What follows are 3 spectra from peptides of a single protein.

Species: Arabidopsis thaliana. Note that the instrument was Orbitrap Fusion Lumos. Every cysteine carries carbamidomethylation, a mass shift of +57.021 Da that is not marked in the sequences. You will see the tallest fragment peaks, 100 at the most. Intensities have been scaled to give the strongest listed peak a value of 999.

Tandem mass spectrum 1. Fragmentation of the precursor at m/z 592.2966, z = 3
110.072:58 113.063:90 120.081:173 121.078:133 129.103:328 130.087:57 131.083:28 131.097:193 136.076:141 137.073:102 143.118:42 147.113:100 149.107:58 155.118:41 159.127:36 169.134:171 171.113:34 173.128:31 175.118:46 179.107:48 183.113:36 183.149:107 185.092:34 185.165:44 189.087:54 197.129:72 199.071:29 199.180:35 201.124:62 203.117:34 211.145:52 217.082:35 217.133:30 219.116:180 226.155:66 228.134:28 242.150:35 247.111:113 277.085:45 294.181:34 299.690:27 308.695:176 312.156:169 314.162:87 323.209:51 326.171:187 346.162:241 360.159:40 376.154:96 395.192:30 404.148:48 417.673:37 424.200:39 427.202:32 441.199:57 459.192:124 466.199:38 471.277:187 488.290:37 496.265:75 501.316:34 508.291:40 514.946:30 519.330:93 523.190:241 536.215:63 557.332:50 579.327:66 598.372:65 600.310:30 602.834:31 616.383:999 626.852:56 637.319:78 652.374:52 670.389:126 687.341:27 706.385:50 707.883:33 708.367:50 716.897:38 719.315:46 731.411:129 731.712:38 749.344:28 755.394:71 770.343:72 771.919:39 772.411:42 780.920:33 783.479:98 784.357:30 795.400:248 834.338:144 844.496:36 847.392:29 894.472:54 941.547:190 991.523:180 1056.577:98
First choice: M[Oxidation]VEM[Oxidation]PVDPLDPPKFK - 99%
Assigned peaks: 147.113: y1 | 294.181: y2 | 519.330: y4 | 616.383: y5 | 308.695: y5^2 | 731.411: y6 | 844.496: y7 | 941.547: y8 | 471.277: y8^2 | 1056.577: y9 | 626.852: y11^2 | 247.111: b2 | 376.154: b3 | 523.190: b4 | 719.315: b6 | 834.338: b7 | 129.103: y1-18 | 130.087: y1-17 | 501.316: y4-18 | 183.113: b2-64 | 312.156: b3-64 | 459.192: b4-64 | 770.343: b7-64 | 219.116: a2 | 323.209: internal-PPK | 326.171: internal-DPL | 441.199: internal-DPLD | 637.319: internal-PVDPLD | 120.081: imm. F

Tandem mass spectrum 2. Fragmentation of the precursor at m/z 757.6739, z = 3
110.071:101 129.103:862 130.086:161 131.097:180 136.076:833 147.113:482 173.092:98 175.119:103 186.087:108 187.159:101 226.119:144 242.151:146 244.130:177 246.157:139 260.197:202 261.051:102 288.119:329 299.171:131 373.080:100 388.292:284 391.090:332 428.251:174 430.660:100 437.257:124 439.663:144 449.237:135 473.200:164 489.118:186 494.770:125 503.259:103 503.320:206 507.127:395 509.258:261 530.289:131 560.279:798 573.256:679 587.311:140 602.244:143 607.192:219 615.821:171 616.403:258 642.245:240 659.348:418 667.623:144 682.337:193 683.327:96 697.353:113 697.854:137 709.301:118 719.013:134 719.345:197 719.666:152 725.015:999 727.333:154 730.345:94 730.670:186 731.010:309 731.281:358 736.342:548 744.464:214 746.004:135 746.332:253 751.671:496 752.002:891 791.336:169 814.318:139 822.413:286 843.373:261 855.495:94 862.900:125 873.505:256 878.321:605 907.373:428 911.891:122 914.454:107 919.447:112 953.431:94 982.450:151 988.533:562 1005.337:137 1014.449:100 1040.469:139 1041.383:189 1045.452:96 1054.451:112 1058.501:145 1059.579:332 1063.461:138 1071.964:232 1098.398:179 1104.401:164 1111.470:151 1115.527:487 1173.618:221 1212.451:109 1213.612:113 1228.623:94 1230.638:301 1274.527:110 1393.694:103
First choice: KDNDEEM[Oxidation]YGNADEQLDKIK - 99%
Assigned peaks: 147.113: y1 | 260.197: y2 | 388.292: y3 | 503.320: y4 | 616.403: y5 | 744.464: y6 | 873.505: y7 | 437.257: y7^2 | 988.533: y8 | 494.770: y8^2 | 1059.579: y9 | 530.289: y9^2 | 1173.618: y10 | 587.311: y10^2 | 1230.638: y11 | 615.821: y11^2 | 1393.694: y12 | 697.353: y12^2 | 1014.449: y17^2 | 1071.964: y18^2 | 244.130: b2 | 473.200: b4 | 602.244: b5 | 731.281: b6 | 878.321: b7 | 439.663: b7^2 | 1041.383: b8 | 1098.398: b9 | 1212.451: b10 | 642.245: b11^2 | 129.103: y1-18 | 130.086: y1-17 | 855.495: y7-18 | 428.251: y7-18^2 | 1213.612: y11-17 | 982.450: y17-64^2 | 226.119: b2-18 | 814.318: b7-64 | 430.660: b7-18^2 | 1054.451: b18-17^2 | 736.342: p-64^3 | 751.671: p-18^3 | 752.002: p-17^3 | 186.087: internal-NA | 242.151: internal-QL | 136.076: imm. Y | 697.854: y12^2 isotope

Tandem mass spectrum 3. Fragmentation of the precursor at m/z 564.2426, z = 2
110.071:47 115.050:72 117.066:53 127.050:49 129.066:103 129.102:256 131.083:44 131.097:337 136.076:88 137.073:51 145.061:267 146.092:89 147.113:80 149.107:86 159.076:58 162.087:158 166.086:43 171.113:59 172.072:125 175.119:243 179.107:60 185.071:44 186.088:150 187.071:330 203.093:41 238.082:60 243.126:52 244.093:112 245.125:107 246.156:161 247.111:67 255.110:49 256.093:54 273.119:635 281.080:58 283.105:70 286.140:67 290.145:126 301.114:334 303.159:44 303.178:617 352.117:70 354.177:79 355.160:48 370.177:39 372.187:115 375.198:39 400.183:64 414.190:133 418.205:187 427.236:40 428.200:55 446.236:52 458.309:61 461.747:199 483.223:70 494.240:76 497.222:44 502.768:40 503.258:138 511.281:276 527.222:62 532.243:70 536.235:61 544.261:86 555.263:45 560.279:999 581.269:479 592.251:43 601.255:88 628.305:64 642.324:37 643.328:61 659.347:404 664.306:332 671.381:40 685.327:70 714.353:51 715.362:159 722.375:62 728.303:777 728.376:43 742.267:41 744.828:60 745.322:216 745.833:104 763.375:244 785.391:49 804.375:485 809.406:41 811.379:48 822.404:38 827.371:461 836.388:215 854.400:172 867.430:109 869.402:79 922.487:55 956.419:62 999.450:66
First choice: GGGEVM[Oxidation]YDQR - 99%
Assigned peaks: 175.119: y1 | 303.178: y2 | 418.205: y3 | 581.269: y4 | 728.303: y5 | 827.371: y6 | 414.190: y6^2 | 956.419: y7 | 115.050: b2 | 172.072: b3 | 301.114: b4 | 400.183: b5 | 664.306: y5-64 | 763.375: y6-64 | 527.222: y9-17^2 | 283.105: b4-18 | 483.223: b6-64 | 273.119: a4 | 372.187: a5 | 532.243: p-64^2 | 244.093: internal-GGE | 286.140: internal-GEV | 136.076: imm. Y

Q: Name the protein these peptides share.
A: SNW/SKI-interacting protein (SKIP, O80653).

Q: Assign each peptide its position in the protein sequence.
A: MVEMPVDPLDPPKFK (211-225), GGGEVMYDQR (453-462), KDNDEEMYGNADEQLDKIK (502-520).

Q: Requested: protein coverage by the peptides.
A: 44 of its 613 residues (7%).